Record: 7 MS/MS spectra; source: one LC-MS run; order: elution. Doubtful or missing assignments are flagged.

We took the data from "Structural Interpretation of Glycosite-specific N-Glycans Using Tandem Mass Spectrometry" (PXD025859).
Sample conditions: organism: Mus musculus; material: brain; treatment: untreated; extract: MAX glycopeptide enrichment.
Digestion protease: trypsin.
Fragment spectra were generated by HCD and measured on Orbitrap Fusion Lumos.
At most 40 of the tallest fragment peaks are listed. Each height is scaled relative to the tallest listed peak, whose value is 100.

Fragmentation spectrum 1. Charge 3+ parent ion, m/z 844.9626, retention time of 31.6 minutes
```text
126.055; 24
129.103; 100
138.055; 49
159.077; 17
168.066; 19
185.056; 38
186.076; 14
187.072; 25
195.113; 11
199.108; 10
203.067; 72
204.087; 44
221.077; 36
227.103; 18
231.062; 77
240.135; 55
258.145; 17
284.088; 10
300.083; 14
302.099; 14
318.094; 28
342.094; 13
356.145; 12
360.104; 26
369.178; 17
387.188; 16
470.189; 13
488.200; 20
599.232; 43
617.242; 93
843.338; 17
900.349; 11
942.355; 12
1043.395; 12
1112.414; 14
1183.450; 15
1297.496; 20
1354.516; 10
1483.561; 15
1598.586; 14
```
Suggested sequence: DDEKEPEEGEDDRDS(+79.97)ANGEDDS
Confidence: very likely
Alternatives: none in contention
Fragment assignments:
```text
126.055; 24 <?>
129.103; 100 <?>
138.055; 49 <?>
159.077; 17 <int(EG-CO)>
168.066; 19 <?>
185.056; 38 <?>
186.076; 14 <?>
187.072; 25 <int(EG)>
195.113; 11 <?>
199.108; 10 <int(EP-CO)>
203.067; 72 <a2>
204.087; 44 <?>
221.077; 36 <y2>
227.103; 18 <int(EP)>
231.062; 77 <b2>
240.135; 55 <int(EK-H2O)>
258.145; 17 <int(EK)>
284.088; 10 <int(GED-H2O)>
300.083; 14 <?>
302.099; 14 <int(GED)>
318.094; 28 <y3-H2O>
342.094; 13 <b3-H2O>
356.145; 12 <int(EPE)>
360.104; 26 <b3>
369.178; 17 <int(EKE-H2O)>
387.188; 16 <int(EKE)>
470.189; 13 <b4-H2O>
488.200; 20 <b4>
599.232; 43 <b5-H2O>
617.242; 93 <b5>
843.338; 17 <b7>
900.349; 11 <b16-H3PO4(2+)>
942.355; 12 <?>
1043.395; 12 <?>
1112.414; 14 <?>
1183.450; 15 <?>
1297.496; 20 <?>
1354.516; 10 <?>
1483.561; 15 <?>
1598.586; 14 <?>
```

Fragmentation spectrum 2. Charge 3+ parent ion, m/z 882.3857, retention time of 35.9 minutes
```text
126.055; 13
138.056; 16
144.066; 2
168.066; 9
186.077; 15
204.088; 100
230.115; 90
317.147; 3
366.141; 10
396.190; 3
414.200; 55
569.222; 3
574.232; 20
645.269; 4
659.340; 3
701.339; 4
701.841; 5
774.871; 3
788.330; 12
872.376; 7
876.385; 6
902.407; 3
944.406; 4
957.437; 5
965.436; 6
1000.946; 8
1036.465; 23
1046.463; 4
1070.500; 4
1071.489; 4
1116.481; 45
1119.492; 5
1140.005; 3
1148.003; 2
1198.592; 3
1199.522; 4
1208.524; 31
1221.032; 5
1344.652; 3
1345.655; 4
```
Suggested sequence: HTSSSGAAEGASC(+57.02)SERPAGSLAC(+57.02)PSPN
Confidence: very likely
Alternatives: none in contention
Fragment assignments:
```text
126.055; 13 <?>
138.056; 16 <?>
144.066; 2 <?>
168.066; 9 <?>
186.077; 15 <?>
204.088; 100 <?>
230.115; 90 <y2>
317.147; 3 <y3>
366.141; 10 <?>
396.190; 3 <y4-H2O>
414.200; 55 <y4>
569.222; 3 <?>
574.232; 20 <y5>
645.269; 4 <y6>
659.340; 3 <?>
701.339; 4 <?>
701.841; 5 <?>
774.871; 3 <?>
788.330; 12 <b16(2+)>
872.376; 7 <b18(2+)>
876.385; 6 <precursor-H2O(3+)>
902.407; 3 <y9>
944.406; 4 <b20(2+)>
957.437; 5 <?>
965.436; 6 <?>
1000.946; 8 <b21(2+)>
1036.465; 23 <b22(2+)>
1046.463; 4 <?>
1070.500; 4 <y11>
1071.489; 4 <?>
1116.481; 45 <b23(2+)>
1119.492; 5 <?>
1140.005; 3 <?>
1148.003; 2 <?>
1198.592; 3 <?>
1199.522; 4 <b25-H2O(2+)>
1208.524; 31 <b25(2+)>
1221.032; 5 <?>
1344.652; 3 <?>
1345.655; 4 <?>
```

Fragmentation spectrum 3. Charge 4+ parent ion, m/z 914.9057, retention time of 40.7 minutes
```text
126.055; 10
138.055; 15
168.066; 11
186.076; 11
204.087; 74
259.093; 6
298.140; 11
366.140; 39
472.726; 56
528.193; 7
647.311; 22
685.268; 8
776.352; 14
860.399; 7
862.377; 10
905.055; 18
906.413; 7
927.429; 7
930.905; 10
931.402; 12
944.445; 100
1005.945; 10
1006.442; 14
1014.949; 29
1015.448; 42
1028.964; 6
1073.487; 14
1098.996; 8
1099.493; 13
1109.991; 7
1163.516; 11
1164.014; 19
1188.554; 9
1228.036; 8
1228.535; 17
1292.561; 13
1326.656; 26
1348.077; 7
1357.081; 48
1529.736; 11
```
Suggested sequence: EQ(+0.98)EAEKVDEEEGEKTEPAPAEEQEPAEGTDQAR
Confidence: likely
Alternatives: EQEAEKVDEEEGEKTEPAPAEEQ(+0.98)EPAEGTDQAR (long shot)
Localization is not certain.
Fragment assignments, taking the likeliest candidate:
```text
126.055; 10 <?>
138.055; 15 <?>
168.066; 11 <?>
186.076; 11 <?>
204.087; 74 <?>
259.093; 6 <b2>
298.140; 11 <int(EPA)>
366.140; 39 <?>
472.726; 56 <y9(2+)>
528.193; 7 <?>
647.311; 22 <y6>
685.268; 8 <?>
776.352; 14 <y7>
860.399; 7 <?>
862.377; 10 <?>
905.055; 18 <b24(3+)>
906.413; 7 <?>
927.429; 7 <?>
930.905; 10 <?>
931.402; 12 <b16(2+)>
944.445; 100 <y9>
1005.945; 10 <?>
1006.442; 14 <b18-H2O(2+)>
1014.949; 29 <?>
1015.448; 42 <b18(2+)>
1028.964; 6 <?>
1073.487; 14 <y10>
1098.996; 8 <?>
1099.493; 13 <b20(2+)>
1109.991; 7 <?>
1163.516; 11 <?>
1164.014; 19 <b21(2+)>
1188.554; 9 <?>
1228.036; 8 <?>
1228.535; 17 <b22(2+)>
1292.561; 13 <b23(2+)>
1326.656; 26 <?>
1348.077; 7 <b24-H2O(2+)>
1357.081; 48 <b24(2+)>
1529.736; 11 <?>
```

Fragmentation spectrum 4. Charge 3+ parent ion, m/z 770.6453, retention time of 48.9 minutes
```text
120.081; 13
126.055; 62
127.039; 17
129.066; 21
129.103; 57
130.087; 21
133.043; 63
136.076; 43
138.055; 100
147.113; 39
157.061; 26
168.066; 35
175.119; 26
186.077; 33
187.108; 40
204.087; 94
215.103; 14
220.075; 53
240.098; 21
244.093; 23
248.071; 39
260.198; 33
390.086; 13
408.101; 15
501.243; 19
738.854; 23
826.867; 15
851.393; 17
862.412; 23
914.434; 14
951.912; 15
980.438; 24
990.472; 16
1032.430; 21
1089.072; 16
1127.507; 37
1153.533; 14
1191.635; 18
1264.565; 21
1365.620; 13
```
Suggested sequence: C(+57.02)SC(+57.02)SYDATTHFETTC(+57.02)NDIK
Confidence: near certain
Alternatives: none in contention
Fragment assignments:
```text
120.081; 13 <imm F>
126.055; 62 <?>
127.039; 17 <?>
129.066; 21 <?>
129.103; 57 <y1-H2O>
130.087; 21 <y1-NH3>
133.043; 63 <a1>
136.076; 43 <imm Y>
138.055; 100 <?>
147.113; 39 <y1>
157.061; 26 <?>
168.066; 35 <?>
175.119; 26 <?>
186.077; 33 <?>
187.108; 40 <?>
204.087; 94 <?>
215.103; 14 <?>
220.075; 53 <a2>
240.098; 21 <?>
244.093; 23 <?>
248.071; 39 <b2>
260.198; 33 <y2>
390.086; 13 <?>
408.101; 15 <b3>
501.243; 19 <?>
738.854; 23 <?>
826.867; 15 <y14(2+)>
851.393; 17 <y7>
862.412; 23 <?>
914.434; 14 <?>
951.912; 15 <y16(2+)>
980.438; 24 <y8>
990.472; 16 <?>
1032.430; 21 <?>
1089.072; 16 <?>
1127.507; 37 <y9>
1153.533; 14 <?>
1191.635; 18 <?>
1264.565; 21 <y10>
1365.620; 13 <y11>
```

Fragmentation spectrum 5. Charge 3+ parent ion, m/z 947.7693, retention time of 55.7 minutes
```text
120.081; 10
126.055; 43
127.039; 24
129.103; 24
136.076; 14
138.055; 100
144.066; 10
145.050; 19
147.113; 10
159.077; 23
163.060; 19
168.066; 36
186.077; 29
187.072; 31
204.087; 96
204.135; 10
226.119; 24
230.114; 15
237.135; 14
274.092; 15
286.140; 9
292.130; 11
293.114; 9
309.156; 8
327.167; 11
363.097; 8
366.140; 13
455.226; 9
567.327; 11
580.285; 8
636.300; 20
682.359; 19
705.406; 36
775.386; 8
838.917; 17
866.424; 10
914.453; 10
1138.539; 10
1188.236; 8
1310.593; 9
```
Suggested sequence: NPHVQQAAQNAAM(+15.99)GAAQGAMNQPQTQY
Confidence: long shot
Alternatives: NPHVQQAAQNAAMGAAQGAM(+15.99)NQPQTQY (long shot)
Localization is not certain.
Fragment assignments, taking the likeliest candidate:
```text
120.081; 10 <?>
126.055; 43 <?>
127.039; 24 <?>
129.103; 24 <?>
136.076; 14 <imm Y>
138.055; 100 <?>
144.066; 10 <?>
145.050; 19 <?>
147.113; 10 <?>
159.077; 23 <?>
163.060; 19 <?>
168.066; 36 <?>
186.077; 29 <?>
187.072; 31 <?>
204.087; 96 <?>
204.135; 10 <?>
226.119; 24 <?>
230.114; 15 <?>
237.135; 14 <?>
274.092; 15 <?>
286.140; 9 <?>
292.130; 11 <y2-H2O>
293.114; 9 <y2-NH3>
309.156; 8 <?>
327.167; 11 <?>
363.097; 8 <?>
366.140; 13 <?>
455.226; 9 <?>
567.327; 11 <?>
580.285; 8 <b11(2+)>
636.300; 20 <y5>
682.359; 19 <?>
705.406; 36 <?>
775.386; 8 <b7>
838.917; 17 <?>
866.424; 10 <?>
914.453; 10 <?>
1138.539; 10 <?>
1188.236; 8 <?>
1310.593; 9 <?>
```

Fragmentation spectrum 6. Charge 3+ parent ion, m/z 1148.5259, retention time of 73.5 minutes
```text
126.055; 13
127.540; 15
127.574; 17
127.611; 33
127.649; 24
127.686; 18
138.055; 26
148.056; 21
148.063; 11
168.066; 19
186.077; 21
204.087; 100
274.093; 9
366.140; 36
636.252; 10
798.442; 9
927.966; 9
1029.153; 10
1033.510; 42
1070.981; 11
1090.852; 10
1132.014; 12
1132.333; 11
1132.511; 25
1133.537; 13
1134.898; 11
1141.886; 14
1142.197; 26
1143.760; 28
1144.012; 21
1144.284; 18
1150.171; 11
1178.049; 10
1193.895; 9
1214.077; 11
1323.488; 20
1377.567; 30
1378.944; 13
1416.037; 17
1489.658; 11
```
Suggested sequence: GDADTKDESEETVPNPFSQLTDQELEEYKK via the M+1 peak
Confidence: toss-up
Alternatives: none in contention
Fragment assignments:
```text
126.055; 13 <?>
127.540; 15 <?>
127.574; 17 <?>
127.611; 33 <?>
127.649; 24 <?>
127.686; 18 <?>
138.055; 26 <?>
148.056; 21 <?>
148.063; 11 <?>
168.066; 19 <?>
186.077; 21 <?>
204.087; 100 <?>
274.093; 9 <?>
366.140; 36 <?>
636.252; 10 <?>
798.442; 9 <?>
927.966; 9 <y15(2+)>
1029.153; 10 <?>
1033.510; 42 <y17(2+)>
1070.981; 11 <?>
1090.852; 10 <?>
1132.014; 12 <?>
1132.333; 11 <?>
1132.511; 25 <?>
1133.537; 13 <?>
1134.898; 11 <?>
1141.886; 14 <?>
1142.197; 26 <precursor-H2O(3+)>
1143.760; 28 <?>
1144.012; 21 <?>
1144.284; 18 <?>
1150.171; 11 <?>
1178.049; 10 <?>
1193.895; 9 <?>
1214.077; 11 <?>
1323.488; 20 <?>
1377.567; 30 <b13>
1378.944; 13 <?>
1416.037; 17 <?>
1489.658; 11 <?>
```

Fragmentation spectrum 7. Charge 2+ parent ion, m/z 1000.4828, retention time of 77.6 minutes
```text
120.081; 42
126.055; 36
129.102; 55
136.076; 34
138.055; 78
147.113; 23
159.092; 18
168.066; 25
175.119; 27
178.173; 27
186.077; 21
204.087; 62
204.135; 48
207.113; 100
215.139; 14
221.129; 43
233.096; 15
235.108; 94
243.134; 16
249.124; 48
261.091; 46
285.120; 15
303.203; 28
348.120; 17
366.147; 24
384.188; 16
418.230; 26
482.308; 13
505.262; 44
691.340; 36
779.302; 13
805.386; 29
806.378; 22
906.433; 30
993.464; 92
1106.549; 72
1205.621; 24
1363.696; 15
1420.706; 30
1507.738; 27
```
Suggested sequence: TFLETSTETALTNEWEK
Confidence: toss-up
Alternatives: none in contention
Fragment assignments:
```text
120.081; 42 <imm F>
126.055; 36 <?>
129.102; 55 <y1-H2O>
136.076; 34 <?>
138.055; 78 <?>
147.113; 23 <y1>
159.092; 18 <imm W>
168.066; 25 <?>
175.119; 27 <?>
178.173; 27 <?>
186.077; 21 <?>
204.087; 62 <?>
204.135; 48 <?>
207.113; 100 <?>
215.139; 14 <?>
221.129; 43 <a2>
233.096; 15 <?>
235.108; 94 <?>
243.134; 16 <?>
249.124; 48 <b2>
261.091; 46 <?>
285.120; 15 <?>
303.203; 28 <?>
348.120; 17 <?>
366.147; 24 <?>
384.188; 16 <?>
418.230; 26 <?>
482.308; 13 <?>
505.262; 44 <?>
691.340; 36 <?>
779.302; 13 <?>
805.386; 29 <?>
806.378; 22 <y6>
906.433; 30 <?>
993.464; 92 <?>
1106.549; 72 <?>
1205.621; 24 <?>
1363.696; 15 <?>
1420.706; 30 <?>
1507.738; 27 <?>
```